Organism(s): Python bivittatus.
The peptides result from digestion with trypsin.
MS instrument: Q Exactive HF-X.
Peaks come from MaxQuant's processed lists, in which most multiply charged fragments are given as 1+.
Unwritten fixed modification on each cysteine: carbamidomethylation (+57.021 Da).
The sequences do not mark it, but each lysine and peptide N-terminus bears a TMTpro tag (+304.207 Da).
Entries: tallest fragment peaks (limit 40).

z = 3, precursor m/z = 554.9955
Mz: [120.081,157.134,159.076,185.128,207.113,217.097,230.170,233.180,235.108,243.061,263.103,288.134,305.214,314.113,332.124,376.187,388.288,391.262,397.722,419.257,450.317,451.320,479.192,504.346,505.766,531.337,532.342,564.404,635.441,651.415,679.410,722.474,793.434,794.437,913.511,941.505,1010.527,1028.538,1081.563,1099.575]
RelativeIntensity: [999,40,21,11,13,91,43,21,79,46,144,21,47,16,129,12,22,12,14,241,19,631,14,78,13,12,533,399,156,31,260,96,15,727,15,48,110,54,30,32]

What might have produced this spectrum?
NIFDFSALK (confidence 99%)

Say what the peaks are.
imm F 120.081, AL-CO internal 157.134, SA internal 159.076, AL internal 185.128, FS-CO internal 207.113, FS-H2O internal 217.097, FS internal 235.108, FD internal 263.103, intact tag 305.214, IFD internal 376.187, a1 391.262, b1 419.257, y1 451.320, a2 504.346, b2 532.342, y2 564.404, y3 635.441, a3 651.415, b3 679.410, y4 722.474, b4 794.437, a5 913.511, b5 941.505, b6-H2O 1010.527, b6 1028.538, b7-H2O 1081.563, b7 1099.575